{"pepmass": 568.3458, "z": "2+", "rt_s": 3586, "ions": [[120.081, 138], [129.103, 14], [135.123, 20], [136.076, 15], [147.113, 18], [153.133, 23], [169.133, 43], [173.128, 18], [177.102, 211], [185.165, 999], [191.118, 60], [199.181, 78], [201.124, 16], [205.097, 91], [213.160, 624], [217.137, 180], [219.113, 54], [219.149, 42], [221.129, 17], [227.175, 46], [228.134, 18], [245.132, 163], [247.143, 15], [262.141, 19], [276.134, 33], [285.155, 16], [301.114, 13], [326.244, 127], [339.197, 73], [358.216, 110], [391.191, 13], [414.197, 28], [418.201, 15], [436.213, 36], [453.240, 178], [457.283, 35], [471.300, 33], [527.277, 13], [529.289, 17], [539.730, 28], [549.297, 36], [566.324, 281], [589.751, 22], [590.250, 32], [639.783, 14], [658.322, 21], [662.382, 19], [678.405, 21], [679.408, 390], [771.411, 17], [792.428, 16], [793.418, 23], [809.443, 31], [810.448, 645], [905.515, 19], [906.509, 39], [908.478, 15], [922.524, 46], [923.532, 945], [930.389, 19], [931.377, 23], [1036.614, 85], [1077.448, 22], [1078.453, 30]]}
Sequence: VIIMILNGEK(+6) (99%)
Chemical formula: C45[13C]6H92N12O14S
Calculated monoisotopic mass: 1134.6778 Da
Precursor error: -0.7 ppm
Explained intensity: 81%
Backbone bonds with an ion: 8 of 9
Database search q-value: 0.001
Protein match: Coatomer subunit beta (COPB1, P53618)
Measured neutral mass: 1134.677 Da
Fragment assignments: y(1)-H2O = 135.123, y(1) = 153.133, a(2) = 185.165, int. II-CO = 199.181, b(2) = 213.160, int. IM-CO = 217.137, int. II = 227.175, int. LN = 228.134, int. IM = 245.132, int. LNG = 285.155, int. NGE = 301.114, b(3) = 326.244, y(3) = 339.197, int. IIM = 358.216, int. LNGE = 414.197, y(4)-NH3 = 436.213, y(4) = 453.240, b(4) = 457.283, int. IIMI = 471.300, y(5)-NH3 = 549.297, y(5) = 566.324, y(6)-NH3 = 662.382, y(6) = 679.408, y(7)-NH3 = 793.418, y(7) = 810.448, y(8)-H2O = 905.515, y(8)-NH3 = 906.509, y(8) = 923.532, y(9) = 1036.614

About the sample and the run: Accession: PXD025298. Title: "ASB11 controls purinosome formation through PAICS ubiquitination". Species sampled: Homo sapiens. The sample was digested using trypsin. Fragmentation used: HCD.